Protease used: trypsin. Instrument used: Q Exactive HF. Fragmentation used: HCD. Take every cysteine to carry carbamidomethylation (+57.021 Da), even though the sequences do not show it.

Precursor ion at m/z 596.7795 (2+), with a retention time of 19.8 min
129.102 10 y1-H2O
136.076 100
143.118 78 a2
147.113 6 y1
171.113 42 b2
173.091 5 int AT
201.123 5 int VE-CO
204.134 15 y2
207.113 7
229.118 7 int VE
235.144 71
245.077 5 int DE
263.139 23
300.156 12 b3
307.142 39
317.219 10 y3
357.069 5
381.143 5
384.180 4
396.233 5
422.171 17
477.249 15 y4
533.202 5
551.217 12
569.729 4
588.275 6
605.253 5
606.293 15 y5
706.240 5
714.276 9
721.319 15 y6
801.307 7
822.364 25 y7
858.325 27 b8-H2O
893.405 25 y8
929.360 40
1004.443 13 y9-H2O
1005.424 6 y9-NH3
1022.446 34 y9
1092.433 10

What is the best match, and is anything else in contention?
AVEATDECLGK, probability 99%

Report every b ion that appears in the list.
b2 and b3.

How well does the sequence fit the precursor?
The calculated value is m/z 596.7794, and the resulting error is +0.2 ppm.